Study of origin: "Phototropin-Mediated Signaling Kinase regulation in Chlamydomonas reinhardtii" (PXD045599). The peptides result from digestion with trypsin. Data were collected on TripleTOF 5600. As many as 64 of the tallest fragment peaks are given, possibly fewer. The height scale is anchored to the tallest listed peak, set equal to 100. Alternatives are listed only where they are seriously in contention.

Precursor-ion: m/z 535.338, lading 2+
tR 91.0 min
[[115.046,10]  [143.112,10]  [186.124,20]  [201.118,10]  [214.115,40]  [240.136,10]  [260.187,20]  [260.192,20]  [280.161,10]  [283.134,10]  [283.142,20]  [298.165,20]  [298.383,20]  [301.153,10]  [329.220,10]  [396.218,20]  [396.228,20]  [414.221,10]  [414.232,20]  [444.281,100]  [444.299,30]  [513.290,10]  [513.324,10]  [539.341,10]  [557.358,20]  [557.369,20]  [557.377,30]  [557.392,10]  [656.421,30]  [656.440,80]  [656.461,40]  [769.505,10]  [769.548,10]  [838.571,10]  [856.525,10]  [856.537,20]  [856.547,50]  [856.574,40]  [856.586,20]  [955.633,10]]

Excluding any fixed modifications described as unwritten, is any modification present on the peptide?
Yes, modified as follows: carbamylation on the N-terminus.

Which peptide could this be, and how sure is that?
[+43.0058]-AVSLVLPSLK
ID confidence: fairly confident

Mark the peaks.
260.192 y2 | 444.281 y4 | 557.369 y5 | 656.440 y6 | 769.505 y7 | 856.547 y8 | 955.633 y9 | 214.115 b2 | 301.153 b3 | 414.232 b4 | 329.220 y3-H2O | 283.142 b3-H2O | 396.228 b4-H2O | 186.124 a2

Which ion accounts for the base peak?
mz=444.281; ion=y4; description=the last 4 residues (PSLK), charge 1+